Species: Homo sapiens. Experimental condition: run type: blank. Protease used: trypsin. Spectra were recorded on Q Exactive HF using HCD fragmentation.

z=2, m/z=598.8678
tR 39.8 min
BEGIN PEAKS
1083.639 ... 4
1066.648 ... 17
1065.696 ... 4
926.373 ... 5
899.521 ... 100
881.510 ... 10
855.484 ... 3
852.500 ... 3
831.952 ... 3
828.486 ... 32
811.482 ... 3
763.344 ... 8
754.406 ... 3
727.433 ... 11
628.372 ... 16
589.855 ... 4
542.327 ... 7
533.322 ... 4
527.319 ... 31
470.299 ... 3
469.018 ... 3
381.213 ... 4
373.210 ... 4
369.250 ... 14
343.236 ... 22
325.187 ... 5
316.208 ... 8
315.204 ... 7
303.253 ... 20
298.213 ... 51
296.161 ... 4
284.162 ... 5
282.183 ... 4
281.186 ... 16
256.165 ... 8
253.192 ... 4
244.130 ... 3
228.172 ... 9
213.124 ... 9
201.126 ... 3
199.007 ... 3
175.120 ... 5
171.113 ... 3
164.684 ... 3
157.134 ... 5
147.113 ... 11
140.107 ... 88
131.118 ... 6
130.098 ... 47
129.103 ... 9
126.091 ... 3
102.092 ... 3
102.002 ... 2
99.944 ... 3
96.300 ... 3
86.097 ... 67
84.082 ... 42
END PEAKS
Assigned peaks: 147.113 -> y1 +K | 343.236 -> y3 +PV | 527.319 -> y5 +PS | 628.372 -> y6 +T | 727.433 -> y7 +V | 828.486 -> y8 +T | 899.521 -> y9 +A | 1083.639 -> y10 +K(prop) | 542.327 -> y10^2+ | 298.213 -> b2 +LK(prop) | 369.250 -> b3 +A | 470.299 -> b4 +T | 129.103 -> y1-H2O | 228.172 -> y2-H2O | 881.510 -> y9-H2O | 533.322 -> y10-H2O^2+ | 281.186 -> b2-NH3 | 589.855 -> precursor-H2O^2+ | 201.126 -> int(TV) | 256.165 -> int(K(prop)A) | 284.162 -> int(SPV) | 373.210 -> int(ATVT) | 381.213 -> int(PSPV) | 84.082 -> imm(K-NH3) | 86.097 -> imm(L/I)
Sequence: LK(prop)ATVTPSPVK, probable
Mods: propionylation on K2
Error: +2.9 ppm
Cleavages seen: 8 of 10
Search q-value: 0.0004
Source protein: Nuclear ubiquitous casein and cyclin-dependent kinase substrate 1 (NUCKS1, Q9H1E3)
Neutral mass: 1195.721 Da
Order taken from the database: P7-S8, P9-V10